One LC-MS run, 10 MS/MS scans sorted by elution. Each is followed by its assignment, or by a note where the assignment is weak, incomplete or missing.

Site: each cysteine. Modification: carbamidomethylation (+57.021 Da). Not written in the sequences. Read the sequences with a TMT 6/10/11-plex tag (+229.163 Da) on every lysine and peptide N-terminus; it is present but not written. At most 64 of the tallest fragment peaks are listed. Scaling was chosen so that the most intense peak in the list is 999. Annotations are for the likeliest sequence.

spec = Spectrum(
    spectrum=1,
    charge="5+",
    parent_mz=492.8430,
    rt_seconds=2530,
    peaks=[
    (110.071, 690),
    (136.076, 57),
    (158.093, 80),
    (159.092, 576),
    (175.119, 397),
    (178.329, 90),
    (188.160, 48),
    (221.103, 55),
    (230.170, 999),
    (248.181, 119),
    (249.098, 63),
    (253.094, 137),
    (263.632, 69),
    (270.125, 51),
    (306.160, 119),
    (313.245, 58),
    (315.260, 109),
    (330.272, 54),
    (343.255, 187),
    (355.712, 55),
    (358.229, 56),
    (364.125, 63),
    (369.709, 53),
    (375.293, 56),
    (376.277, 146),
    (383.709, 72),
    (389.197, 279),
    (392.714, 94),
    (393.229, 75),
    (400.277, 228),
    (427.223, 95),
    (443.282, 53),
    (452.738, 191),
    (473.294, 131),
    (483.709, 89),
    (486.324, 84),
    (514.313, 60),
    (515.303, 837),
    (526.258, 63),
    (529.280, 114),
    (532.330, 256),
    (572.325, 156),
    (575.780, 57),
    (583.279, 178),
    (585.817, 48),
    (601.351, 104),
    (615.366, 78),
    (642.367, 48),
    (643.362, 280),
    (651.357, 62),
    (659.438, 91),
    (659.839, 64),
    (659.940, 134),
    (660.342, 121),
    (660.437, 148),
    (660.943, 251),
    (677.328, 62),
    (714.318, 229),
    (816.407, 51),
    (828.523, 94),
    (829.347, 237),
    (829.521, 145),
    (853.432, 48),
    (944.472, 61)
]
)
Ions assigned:
175.119 → y1 +R
306.160 → y2 +M
343.255 → b1 +I
400.277 → b2 +G
515.303 → b3 +D
643.362 → b4 +Q
944.472 → b6 +WD
158.093 → y1-NH3
714.318 → y6-CH4SO
829.347 → y7-CH4SO
642.367 → b7-H2O^2
315.260 → a1
615.366 → a4
601.351 → DKQ internal
110.071 → Imm-H
159.092 → Imm-W
230.170 → tag ion
Suggested sequence: IGDQWDKQHDM(ox)GHMMR at M+1
Confidence: 70%
Other possibilities: IGDQWDKQHDMGHM(ox)MR at M+1 (confidence 25%)
The site of the modification is ambiguous.
Organism: Homo sapiens

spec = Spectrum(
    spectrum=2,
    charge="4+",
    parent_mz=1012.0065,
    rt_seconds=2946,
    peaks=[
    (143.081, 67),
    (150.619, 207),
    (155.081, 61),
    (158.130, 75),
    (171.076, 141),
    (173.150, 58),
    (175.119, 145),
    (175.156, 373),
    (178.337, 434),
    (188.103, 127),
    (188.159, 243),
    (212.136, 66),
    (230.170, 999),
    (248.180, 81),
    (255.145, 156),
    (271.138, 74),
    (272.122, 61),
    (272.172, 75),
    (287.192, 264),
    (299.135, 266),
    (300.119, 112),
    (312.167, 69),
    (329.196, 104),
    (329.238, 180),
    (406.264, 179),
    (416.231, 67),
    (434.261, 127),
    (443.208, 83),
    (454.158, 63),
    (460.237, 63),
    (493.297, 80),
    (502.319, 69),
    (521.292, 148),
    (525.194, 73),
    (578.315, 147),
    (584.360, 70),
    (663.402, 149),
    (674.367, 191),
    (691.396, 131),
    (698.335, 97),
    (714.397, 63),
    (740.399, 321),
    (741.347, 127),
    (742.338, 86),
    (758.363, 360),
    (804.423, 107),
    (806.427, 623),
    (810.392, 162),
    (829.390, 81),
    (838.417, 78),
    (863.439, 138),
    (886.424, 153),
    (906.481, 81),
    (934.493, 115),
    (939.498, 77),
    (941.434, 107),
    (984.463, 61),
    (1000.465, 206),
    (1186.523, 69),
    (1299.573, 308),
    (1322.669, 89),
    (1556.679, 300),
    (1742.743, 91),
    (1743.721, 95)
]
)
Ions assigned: none
Suggested sequence: unassigned

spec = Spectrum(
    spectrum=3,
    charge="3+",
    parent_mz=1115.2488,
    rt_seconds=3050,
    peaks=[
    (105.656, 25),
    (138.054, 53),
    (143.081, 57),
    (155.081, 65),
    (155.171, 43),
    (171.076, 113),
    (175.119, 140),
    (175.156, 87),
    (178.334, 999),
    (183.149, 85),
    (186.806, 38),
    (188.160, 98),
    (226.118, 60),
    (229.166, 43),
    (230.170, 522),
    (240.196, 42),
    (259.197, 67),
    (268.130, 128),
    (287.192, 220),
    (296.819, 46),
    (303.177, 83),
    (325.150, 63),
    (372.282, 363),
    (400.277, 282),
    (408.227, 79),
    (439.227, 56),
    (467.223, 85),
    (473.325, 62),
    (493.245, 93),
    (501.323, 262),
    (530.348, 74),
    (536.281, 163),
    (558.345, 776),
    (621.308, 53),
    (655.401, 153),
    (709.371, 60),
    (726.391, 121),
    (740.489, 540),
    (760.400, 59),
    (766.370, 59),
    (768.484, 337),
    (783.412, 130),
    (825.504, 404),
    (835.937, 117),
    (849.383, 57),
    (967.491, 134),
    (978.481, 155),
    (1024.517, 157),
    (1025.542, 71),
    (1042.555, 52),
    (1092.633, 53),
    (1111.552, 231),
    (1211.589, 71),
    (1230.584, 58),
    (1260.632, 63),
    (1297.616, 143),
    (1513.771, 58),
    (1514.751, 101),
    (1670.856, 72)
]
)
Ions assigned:
175.119 → y1 +R
303.177 → y3 +GA
726.391 → y8
783.412 → y9 +G
967.491 → y11 +PS
1024.517 → y12 +G
1111.552 → y13 +S
1297.616 → y15 +GE
1211.589 → y25^2
287.192 → b1 +G
400.277 → b2 +L
501.323 → b3 +T
558.345 → b4 +G
655.401 → b5 +P
768.484 → b6 +I
825.504 → b7 +G
1092.633 → b10 +PP(ox)G
709.371 → y8-NH3
259.197 → a1
372.282 → a2
473.325 → a3
530.348 → a4
740.489 → a6
143.081 → P(ox)G-CO internal
155.081 → GP internal
171.076 → P(ox)G internal
226.118 → GPA internal
268.130 → GPP(ox) internal
325.150 → GPP(ox)G internal
467.223 → PSGPAG internal
230.170 → tag ion
Suggested sequence: GLTGPIGPP(ox)GP(ox)AGAP(ox)GDKGESGPSGPAGPTGAR
Confidence: 55%
Other possibilities: something else (confidence 45%)

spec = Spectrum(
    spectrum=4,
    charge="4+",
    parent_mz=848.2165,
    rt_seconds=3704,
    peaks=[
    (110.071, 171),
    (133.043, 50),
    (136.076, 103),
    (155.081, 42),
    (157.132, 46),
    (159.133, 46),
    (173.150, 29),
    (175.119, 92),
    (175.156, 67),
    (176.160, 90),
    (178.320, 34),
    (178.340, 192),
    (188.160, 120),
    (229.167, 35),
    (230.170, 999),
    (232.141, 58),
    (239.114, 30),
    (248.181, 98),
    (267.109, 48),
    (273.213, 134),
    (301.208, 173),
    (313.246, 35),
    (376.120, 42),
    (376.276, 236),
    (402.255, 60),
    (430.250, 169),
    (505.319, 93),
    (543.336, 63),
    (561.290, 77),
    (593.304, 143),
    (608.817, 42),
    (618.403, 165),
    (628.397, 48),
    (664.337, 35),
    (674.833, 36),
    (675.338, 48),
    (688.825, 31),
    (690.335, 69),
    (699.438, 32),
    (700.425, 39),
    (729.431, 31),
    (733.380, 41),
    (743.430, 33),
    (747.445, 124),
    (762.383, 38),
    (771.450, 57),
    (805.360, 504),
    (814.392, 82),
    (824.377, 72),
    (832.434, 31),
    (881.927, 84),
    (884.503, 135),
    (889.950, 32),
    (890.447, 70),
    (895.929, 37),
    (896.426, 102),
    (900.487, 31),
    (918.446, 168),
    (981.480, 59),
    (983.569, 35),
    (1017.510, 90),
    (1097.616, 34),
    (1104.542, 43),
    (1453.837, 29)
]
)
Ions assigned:
376.276 → y1 +K
505.319 → y2 +E
618.403 → y3 +L
747.445 → y4 +E
884.503 → y5 +H
983.569 → y6 +V
1097.616 → y7 +N
301.208 → b1 +A
430.250 → b2 +E
561.290 → b3 +M
690.335 → b4 +E
805.360 → b5 +D
918.446 → b6 +L
1017.510 → b7 +V
1104.542 → b8 +S
832.434 → b11^2 +SKD
889.950 → b12^2 +D
729.431 → y4-H2O
273.213 → a1
402.255 → a2
890.447 → a6
239.114 → HE-CO internal
267.109 → HE internal
376.120 → MED internal
628.397 → VGKN internal
110.071 → Imm-H
230.170 → tag ion
Suggested sequence: AEMEDLVSSKDDVGKNVHELEK at M+1
Confidence: 98%
Chemical formula: C135[13C]16H250N32[15N]4O48S
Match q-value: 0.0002
Organism: Homo sapiens

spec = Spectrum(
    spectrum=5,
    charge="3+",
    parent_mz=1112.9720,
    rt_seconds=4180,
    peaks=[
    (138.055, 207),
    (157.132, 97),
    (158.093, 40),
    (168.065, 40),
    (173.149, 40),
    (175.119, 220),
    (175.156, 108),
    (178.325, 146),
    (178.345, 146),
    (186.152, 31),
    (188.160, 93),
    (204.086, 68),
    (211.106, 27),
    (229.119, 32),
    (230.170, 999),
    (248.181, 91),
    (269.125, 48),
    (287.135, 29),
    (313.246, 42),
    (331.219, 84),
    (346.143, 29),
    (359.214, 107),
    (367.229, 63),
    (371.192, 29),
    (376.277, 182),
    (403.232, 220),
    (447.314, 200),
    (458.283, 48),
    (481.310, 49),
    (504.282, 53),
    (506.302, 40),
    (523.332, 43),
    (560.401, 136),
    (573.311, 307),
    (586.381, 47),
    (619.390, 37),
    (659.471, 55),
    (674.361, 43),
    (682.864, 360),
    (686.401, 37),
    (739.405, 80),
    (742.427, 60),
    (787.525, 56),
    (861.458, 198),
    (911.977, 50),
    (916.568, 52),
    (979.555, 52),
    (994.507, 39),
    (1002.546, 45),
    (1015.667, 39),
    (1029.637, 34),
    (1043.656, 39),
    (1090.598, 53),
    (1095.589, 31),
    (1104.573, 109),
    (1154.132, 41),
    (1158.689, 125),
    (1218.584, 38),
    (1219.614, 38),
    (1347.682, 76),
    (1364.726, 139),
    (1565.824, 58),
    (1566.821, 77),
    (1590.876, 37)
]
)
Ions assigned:
376.277 → y1 +K
447.314 → y2 +A
560.401 → y3 +I
659.471 → y4 +V
787.525 → y5 +Q
916.568 → y6 +E
1029.637 → y7 +L
359.214 → b1 +E
458.283 → b2 +V
573.311 → b3 +D
686.401 → b4 +L
1043.656 → b5 +K
1158.689 → b6 +D
1565.824 → b9 +YED
1154.132 → b13^2
331.219 → a1
1015.667 → a5
371.192 → QLE internal
586.381 → DLK internal
230.170 → tag ion
1566.821 → b9 iso1
Suggested sequence: EVDLKDYEDQQKQLEQVIAK at M+1
Confidence: 98%
Chemical formula: C137[13C]16H251N31[15N]4O46
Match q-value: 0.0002
Organism: Homo sapiens

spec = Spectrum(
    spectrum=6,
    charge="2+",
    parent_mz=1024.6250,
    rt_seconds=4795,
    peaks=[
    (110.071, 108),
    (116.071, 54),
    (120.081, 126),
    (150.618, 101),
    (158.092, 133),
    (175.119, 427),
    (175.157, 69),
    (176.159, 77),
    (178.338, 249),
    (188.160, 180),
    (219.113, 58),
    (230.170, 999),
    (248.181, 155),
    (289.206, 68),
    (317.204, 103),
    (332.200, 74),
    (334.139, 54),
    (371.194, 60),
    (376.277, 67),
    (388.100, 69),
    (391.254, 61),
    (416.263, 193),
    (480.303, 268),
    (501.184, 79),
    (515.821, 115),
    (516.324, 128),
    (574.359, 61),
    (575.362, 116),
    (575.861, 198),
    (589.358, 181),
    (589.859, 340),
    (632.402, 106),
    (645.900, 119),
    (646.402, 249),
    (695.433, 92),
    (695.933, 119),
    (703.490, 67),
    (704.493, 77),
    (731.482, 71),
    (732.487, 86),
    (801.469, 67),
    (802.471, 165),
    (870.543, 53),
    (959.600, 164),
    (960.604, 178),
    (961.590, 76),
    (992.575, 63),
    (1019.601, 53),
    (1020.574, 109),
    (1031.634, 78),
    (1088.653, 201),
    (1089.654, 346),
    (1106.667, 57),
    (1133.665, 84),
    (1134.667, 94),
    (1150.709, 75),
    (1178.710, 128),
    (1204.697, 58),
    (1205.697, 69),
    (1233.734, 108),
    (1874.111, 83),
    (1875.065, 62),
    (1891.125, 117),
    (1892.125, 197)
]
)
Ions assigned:
175.119 → y1 +R
416.263 → y3 +QL
870.543 → y7
1088.653 → y9 +AF
317.204 → b1 +S
731.482 → b3 +GK
959.600 → b5 +LD
589.358 → b7^2 +AF
645.900 → b8^2 +L
695.433 → b9^2 +V
158.092 → y1-NH3
289.206 → a1
703.490 → a3
332.200 → AFL internal
334.139 → DAF internal
371.194 → LEQ internal
120.081 → Imm-F
230.170 → tag ion
589.859 → b7^2 iso1
646.402 → b8^2 iso1
695.933 → b9^2 iso1
704.493 → a3 iso1
732.487 → b3 iso1
960.604 → b5 iso1
1089.654 → y9 iso1
Suggested sequence: SGKLDAFLVLEQLR at M+1
Confidence: 99%
Chemical formula: C88[13C]8H161N21[15N]2O25
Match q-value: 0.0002
Organism: Homo sapiens

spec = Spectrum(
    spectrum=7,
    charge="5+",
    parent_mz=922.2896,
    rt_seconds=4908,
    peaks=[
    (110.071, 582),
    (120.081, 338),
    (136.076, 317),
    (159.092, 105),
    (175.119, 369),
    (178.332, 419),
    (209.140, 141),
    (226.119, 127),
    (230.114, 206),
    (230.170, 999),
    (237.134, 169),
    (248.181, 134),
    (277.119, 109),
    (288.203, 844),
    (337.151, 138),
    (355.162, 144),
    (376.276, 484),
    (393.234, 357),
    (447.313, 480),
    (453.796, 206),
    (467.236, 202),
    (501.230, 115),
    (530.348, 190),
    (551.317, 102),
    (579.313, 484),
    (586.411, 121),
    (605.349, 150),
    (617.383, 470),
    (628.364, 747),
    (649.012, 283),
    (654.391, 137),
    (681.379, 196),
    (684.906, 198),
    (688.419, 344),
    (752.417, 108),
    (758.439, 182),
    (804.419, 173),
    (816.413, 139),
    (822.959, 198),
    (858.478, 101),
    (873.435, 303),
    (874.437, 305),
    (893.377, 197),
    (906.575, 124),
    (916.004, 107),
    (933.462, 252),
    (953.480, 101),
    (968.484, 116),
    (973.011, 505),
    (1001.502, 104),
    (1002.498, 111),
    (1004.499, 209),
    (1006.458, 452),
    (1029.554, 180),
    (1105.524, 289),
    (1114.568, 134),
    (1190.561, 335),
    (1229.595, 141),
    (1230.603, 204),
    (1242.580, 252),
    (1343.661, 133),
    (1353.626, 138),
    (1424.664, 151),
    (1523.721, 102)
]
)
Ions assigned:
376.276 → y1 +K
447.313 → y2 +A
681.379 → y4 +SM(ox)
752.417 → y5 +A
393.234 → b1 +Y
906.575 → b4 +GVK
453.796 → b4^2
628.364 → b7^2 +PHD
684.906 → b8^2 +I
758.439 → b9^2 +F
822.959 → b10^2 +E
858.478 → b11^2 +A
973.011 → b13^2 +ND
649.012 → b13^3
1029.554 → b14^2 +L
530.348 → y3-CH4SO
617.383 → y4-CH4SO
688.419 → y5-CH4SO
110.071 → Imm-H
120.081 → Imm-F
136.076 → Imm-Y
230.170 → tag ion
Suggested sequence: YGVKPHDIFEANDLFENTN(deam)HTQVQSTLLALASM(ox)AK
Confidence: 50%
Other possibilities: YGVKPHDIFEANDLFENTNHTQVQ(deam)STLLALASM(ox)AK (confidence 10%); YGVKPHDIFEANDLFENTNHTQ(deam)VQSTLLALASM(ox)AK (confidence 10%); YGVKPHDIFEANDLFENTNHTQVQSTLLALASM(ox)AK at M+1 (confidence 10%); something else (confidence 20%)
The extra dalton could be deamidation or an isotope peak.
Organism: Homo sapiens

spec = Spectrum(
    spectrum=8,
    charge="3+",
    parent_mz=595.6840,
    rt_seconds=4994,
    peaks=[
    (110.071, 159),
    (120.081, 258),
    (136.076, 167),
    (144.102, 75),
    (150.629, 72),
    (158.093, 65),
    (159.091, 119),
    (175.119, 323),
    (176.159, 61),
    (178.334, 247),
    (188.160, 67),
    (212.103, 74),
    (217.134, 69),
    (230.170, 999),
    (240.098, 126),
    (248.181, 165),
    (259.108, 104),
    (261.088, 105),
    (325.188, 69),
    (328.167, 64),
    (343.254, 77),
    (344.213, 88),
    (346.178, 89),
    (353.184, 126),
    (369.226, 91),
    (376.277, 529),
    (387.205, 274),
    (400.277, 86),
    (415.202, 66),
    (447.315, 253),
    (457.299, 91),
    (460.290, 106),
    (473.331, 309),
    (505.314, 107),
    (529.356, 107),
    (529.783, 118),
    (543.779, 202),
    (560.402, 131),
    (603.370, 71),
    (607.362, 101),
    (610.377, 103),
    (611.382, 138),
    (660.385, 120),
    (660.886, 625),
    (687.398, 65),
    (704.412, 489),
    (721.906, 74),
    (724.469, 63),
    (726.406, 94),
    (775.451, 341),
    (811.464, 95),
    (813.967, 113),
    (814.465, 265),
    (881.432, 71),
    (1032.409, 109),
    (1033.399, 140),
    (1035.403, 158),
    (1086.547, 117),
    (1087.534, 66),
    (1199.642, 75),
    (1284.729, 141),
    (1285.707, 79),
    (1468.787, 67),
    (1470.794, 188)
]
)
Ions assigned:
376.277 → y1 +K
473.331 → y2 +P
721.906 → y10^2
343.254 → b1 +L
400.277 → b2 +G
1086.547 → b7
1199.642 → b8 +L
136.076 → Imm-Y
230.170 → tag ion
Suggested sequence: LGLQYMELIPK + a sodium ion in place of a proton (+21.982 Da) (site open)
Confidence: 40%
Other possibilities: something else (confidence 60%)

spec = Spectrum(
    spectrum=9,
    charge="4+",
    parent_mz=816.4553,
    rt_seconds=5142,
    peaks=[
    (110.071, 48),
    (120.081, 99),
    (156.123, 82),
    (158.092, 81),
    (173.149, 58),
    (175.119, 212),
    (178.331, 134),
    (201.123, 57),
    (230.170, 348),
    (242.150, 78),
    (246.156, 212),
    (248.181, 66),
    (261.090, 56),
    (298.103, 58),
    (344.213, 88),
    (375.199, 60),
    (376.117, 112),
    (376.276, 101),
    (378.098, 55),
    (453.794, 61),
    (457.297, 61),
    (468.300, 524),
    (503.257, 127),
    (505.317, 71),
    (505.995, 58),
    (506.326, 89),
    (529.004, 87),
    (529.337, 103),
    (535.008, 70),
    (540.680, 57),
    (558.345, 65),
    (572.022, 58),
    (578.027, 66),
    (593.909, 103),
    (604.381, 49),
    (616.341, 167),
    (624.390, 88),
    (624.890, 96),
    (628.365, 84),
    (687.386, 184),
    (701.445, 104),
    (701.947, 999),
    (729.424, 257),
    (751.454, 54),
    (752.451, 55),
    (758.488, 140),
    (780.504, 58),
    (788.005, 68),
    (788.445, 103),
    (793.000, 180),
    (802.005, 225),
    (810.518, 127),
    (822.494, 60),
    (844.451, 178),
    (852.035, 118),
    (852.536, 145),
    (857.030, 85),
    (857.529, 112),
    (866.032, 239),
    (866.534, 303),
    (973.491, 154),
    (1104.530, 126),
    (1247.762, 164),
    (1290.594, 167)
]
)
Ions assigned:
175.119 → y1 +R
246.156 → y2 +A
375.199 → y3 +E
503.257 → y4 +Q
616.341 → y5 +I
729.424 → y6 +I
844.451 → y7 +D
973.491 → y8 +E
1104.530 → y9 +M
1290.594 → y11 +GE
593.909 → b4^2
701.947 → b6^2 +TD
468.300 → b6^3
758.488 → b7^2 +I
505.995 → b7^3
802.005 → b8^2 +S
535.008 → b8^3
866.032 → b9^2 +Q
158.092 → y1-NH3
793.000 → b8-H2O^2
857.030 → b9-H2O^2
201.123 → IS internal
242.150 → QI internal
261.090 → EM internal
376.117 → MED internal
230.170 → tag ion
506.326 → b7^3 iso1
857.529 → b9-H2O^2 iso1
866.534 → b9^2 iso1
Suggested sequence: KKLETDISQIQGEMEDIIQEAR at M+1
Confidence: 98%
Chemical formula: C132[13C]12H244N33[15N]3O46S
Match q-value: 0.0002
Organism: Homo sapiens

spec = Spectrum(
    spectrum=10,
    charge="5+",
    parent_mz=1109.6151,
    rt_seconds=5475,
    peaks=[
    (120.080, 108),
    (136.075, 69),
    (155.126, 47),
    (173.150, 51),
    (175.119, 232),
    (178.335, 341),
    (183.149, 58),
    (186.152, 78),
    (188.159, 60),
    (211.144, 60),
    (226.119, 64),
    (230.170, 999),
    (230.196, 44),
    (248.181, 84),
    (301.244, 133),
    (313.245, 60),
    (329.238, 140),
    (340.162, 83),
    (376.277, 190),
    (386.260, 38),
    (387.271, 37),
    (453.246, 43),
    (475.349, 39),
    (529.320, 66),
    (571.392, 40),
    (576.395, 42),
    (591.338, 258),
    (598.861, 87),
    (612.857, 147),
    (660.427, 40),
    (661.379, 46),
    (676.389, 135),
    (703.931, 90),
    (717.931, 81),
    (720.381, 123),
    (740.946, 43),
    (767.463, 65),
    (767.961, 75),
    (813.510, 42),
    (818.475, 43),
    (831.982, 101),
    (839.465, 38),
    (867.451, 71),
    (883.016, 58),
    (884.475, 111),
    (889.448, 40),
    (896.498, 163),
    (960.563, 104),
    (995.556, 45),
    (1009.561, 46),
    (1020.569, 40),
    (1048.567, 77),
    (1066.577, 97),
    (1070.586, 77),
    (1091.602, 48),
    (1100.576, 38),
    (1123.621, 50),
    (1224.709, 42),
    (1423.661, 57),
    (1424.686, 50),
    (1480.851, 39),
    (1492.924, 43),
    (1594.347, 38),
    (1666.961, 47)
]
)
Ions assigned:
175.119 → y1 +R
387.271 → y3 +LV
571.392 → y5 +AL
813.510 → y7 +QN
960.563 → y8 +F
740.946 → y10^2 +YK
1666.961 → y12 +GE
329.238 → b1 +V
591.338 → b3 +FD
720.381 → b4 +E
867.451 → b5 +F
1224.709 → b6 +K
612.857 → b6^2
661.379 → b7^2 +P
717.931 → b8^2 +L
767.463 → b9^2 +V
831.982 → b10^2 +E
896.498 → b11^2 +E
301.244 → a1
340.162 → PQN internal
453.246 → PQNL internal
120.080 → Imm-F
136.075 → Imm-Y
230.170 → tag ion
767.961 → b9^2 iso1
Suggested sequence: VFDEFKPLVEEPQNLIKQNCELFEQLGEYKFQNALLVR at M+2
Confidence: 65%
Other possibilities: VFDEFKPLVEEPQN(deam)LIKQNCELFEQLGEYKFQNALLVR at M+1 (confidence 15%); something else (confidence 20%)
The extra dalton could be deamidation or an isotope peak.

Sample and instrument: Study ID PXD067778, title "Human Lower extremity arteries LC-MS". In terms of species, the sample is from Homo sapiens. The study screens proteins in lower extremity arteries from patients with type 2 diabetes and from non-diabetic controls to find therapeutic targets for diabetic vascular complications. Three diabetic and three control artery samples, obtained at amputation, were labelled with a 6-plex TMT and measured together in repeated injections. Digestion of the proteins employed trypsin. Acquisition details: instrument TripleTOF 5600, fragmentation HCD.